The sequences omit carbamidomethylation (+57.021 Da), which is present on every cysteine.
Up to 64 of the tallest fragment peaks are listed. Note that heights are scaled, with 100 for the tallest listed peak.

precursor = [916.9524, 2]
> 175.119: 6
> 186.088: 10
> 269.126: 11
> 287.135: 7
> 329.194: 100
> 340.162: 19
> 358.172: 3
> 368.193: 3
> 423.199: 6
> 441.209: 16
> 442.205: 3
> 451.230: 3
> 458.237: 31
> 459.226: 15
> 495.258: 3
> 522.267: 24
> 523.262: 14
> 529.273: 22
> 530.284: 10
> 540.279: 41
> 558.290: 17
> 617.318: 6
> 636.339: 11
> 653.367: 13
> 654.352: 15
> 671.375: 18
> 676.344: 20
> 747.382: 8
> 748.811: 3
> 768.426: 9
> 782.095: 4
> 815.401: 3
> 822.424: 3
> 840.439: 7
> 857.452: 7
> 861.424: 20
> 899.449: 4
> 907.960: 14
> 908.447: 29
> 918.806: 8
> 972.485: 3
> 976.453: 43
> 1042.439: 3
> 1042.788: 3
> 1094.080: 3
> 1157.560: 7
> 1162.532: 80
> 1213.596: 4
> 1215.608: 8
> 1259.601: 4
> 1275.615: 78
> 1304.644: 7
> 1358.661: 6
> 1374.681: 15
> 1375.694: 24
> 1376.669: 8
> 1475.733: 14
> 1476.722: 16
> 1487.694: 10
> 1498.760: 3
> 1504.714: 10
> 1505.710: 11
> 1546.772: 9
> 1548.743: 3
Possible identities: {"NATATVLWDNAFAEPGR": 0.99}
Modified residues: none
Elemental formula: C81H121N23O26
Monoisotopic mass: 1831.8853 Da
Matched intensity: 81%
Bond coverage: 14 of 16
Neutral mass: 1831.890 Da
Stretches of unproven order: N1-A2, P15-G16
Annotation:
  329.194 y3
  1162.532 y10
  1275.615 y11
  976.453 y9
  540.279 b6-H2O
  458.237 y4
  908.447 precursor-NH3^2+
  1375.694 y12 iso1
  529.273 y5
  676.344 y6
  861.424 y8
  340.162 b4-H2O
  671.375 b7
  558.290 b6
  1476.722 a14
  441.209 b5-H2O
  654.352 b7-NH3
  1374.681 y12
  459.226 b5
  1475.733 y13
  653.367 b7-H2O
  1505.710 b14 iso1
  269.126 b3-H2O
  186.088 b2
  1487.694 b14-NH3
  1504.714 b14
  1546.772 y14
  747.382 y7
  1157.560 b11
  287.135 b3
  857.452 b8
  1304.644 b12
  175.119 y1
  815.401 y15-H2O^2+
  972.485 b9
  358.172 b4

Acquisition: This sample is of Homo sapiens origin. Dissociation method: HCD.